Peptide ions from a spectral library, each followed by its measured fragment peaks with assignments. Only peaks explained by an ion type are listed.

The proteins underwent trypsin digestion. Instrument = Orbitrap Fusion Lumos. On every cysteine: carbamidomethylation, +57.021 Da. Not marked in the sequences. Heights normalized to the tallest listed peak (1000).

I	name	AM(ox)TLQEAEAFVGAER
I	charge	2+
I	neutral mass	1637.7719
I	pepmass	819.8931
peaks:
101.070 | 51 (immonium Q)
120.080 | 38 (immonium F)
155.081 | 107 (b2-64)
175.119 | 226 (y1)
187.143 | 108 (internal-TL-28)
197.128 | 46 (internal-TL-18)
215.139 | 89 (internal-TL)
219.079 | 414 (b2)
242.150 | 39 (internal-LQ)
249.089 | 52 (internal-M(ox)T)
256.128 | 98 (b3-64)
258.107 | 56 (internal-QE)
272.124 | 32 (internal-AEA)
302.116 | 394 (b3-18)
304.161 | 46 (y2)
320.126 | 501 (b3)
325.186 | 67 (internal-TLQ-18)
329.147 | 29 (internal-QEA)
343.195 | 51 (internal-TLQ)
375.198 | 38 (y3)
415.197 | 166 (b4-18)
432.218 | 395 (y4)
472.238 | 31 (internal-TLQE)
531.288 | 197 (y5)
661.334 | 29 (y6-17)
678.356 | 240 (y6)
749.391 | 552 (y7)
860.424 | 86 (y8-18)
878.434 | 476 (y8)
949.471 | 945 (y9)
1060.502 | 89 (y10-18)
1078.513 | 889 (y10)
1188.562 | 228 (y11-18)
1189.548 | 348 (b11-18)
1206.570 | 1000 (y11)
1319.654 | 310 (y12)
1403.665 | 39 (y13-17)
1420.700 | 372 (y13)
Reliability: secure

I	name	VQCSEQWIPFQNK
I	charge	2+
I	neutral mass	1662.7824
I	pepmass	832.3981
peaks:
101.070 | 38 (immonium Q)
129.101 | 80 (y1-18)
133.043 | 46 (immonium C(cam))
147.112 | 73 (y1)
211.107 | 66 (b2-17)
228.134 | 210 (b2)
261.156 | 138 (y2)
345.138 | 46 (internal-SEQ)
359.101 | 41 (internal-CSE-18)
371.202 | 82 (y3-18)
372.189 | 88 (y3-17)
373.187 | 148 (internal-PFQ)
377.114 | 33 (internal-CSE)
388.166 | 51 (b3)
389.214 | 68 (y3)
487.228 | 55 (internal-PFQN)
505.169 | 67 (internal-QCSE)
536.282 | 71 (y4)
616.310 | 137 (y5-17)
633.333 | 1000 (y5)
746.420 | 142 (y6)
918.379 | 31 (b7)
932.497 | 42 (y7)
Reliability: secure

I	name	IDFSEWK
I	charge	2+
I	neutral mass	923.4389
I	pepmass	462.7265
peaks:
102.054 | 49 (immonium E)
120.081 | 371 (immonium F)
129.102 | 120 (y1-18)
130.085 | 76 (y1-17)
147.112 | 150 (y1)
159.091 | 280 (immonium W)
189.086 | 27 (internal-SE-28)
199.070 | 56 (internal-SE-18)
201.123 | 382 (a2)
207.112 | 37 (internal-FS-28)
217.080 | 79 (internal-SE)
229.118 | 285 (b2)
235.107 | 164 (internal-FS)
263.102 | 140 (internal-DF)
315.180 | 92 (y2-18)
316.165 | 133 (y2-17)
332.123 | 139 (internal-DFS-18)
333.191 | 939 (y2)
346.138 | 169 (internal-FSE-18)
350.134 | 79 (internal-DFS)
364.150 | 119 (internal-FSE)
403.162 | 24 (internal-SEW)
444.222 | 179 (y3-18)
479.178 | 78 (internal-DFSE)
549.266 | 335 (y4)
678.327 | 50 (y5-18)
696.333 | 728 (y5)
793.345 | 120 (y6-18)
811.361 | 1000 (y6)
Reliability: secure

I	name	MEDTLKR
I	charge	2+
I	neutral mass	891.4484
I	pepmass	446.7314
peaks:
102.054 | 234 (immonium E)
104.053 | 614 (immonium M)
175.119 | 409 (y1)
233.094 | 482 (a2)
261.089 | 150 (b2)
303.213 | 112 (y2)
372.205 | 175 (y6-18^2+)
517.344 | 502 (y4)
632.372 | 1000 (y5)
743.403 | 97 (y6-18)
761.414 | 895 (y6)
892.453 | 238 (p)
Reliability: probable

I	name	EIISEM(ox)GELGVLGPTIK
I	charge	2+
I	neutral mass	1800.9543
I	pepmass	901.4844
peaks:
129.102 | 49 (y1-18)
130.085 | 60 (y1-17)
147.112 | 97 (y1)
155.080 | 41 (internal-GP)
173.128 | 39 (internal-IS-28)
183.112 | 64 (internal-IS-18)
199.072 | 61 (internal-SE-18)
201.123 | 79 (internal-IS)
205.064 | 41 (internal-M(ox)G)
215.138 | 1000 (a2)
217.082 | 93 (internal-SE)
225.122 | 130 (b2-18)
238.120 | 48 (internal-GPT-18)
243.134 | 655 (b2)
256.128 | 167 (internal-GPT)
260.197 | 147 (y2)
277.085 | 51 (internal-EM(ox))
312.191 | 39 (internal-PTI)
316.097 | 59 (internal-EM(ox)G-18)
334.106 | 108 (internal-EM(ox)G)
338.205 | 55 (b3-18)
346.108 | 61 (internal-SEM(ox)-18)
356.218 | 63 (b3)
364.116 | 85 (internal-SEM(ox))
421.137 | 47 (internal-SEM(ox)G)
425.237 | 70 (b4-18)
440.290 | 44 (y4-18)
447.192 | 50 (internal-M(ox)GEL)
458.297 | 429 (y4)
497.310 | 61 (y5-18)
515.318 | 971 (y5)
554.283 | 64 (b5-18)
610.391 | 39 (y6-18)
628.401 | 774 (y6)
727.473 | 144 (y7)
784.490 | 745 (y8)
897.576 | 489 (y9)
1026.620 | 141 (y10)
1083.635 | 594 (y11)
1166.673 | 293 (y12-64)
1230.683 | 80 (y12)
1295.713 | 42 (y13-64)
1359.717 | 85 (y13)
1382.749 | 379 (y14-64)
1446.757 | 187 (y14)
Reliability: secure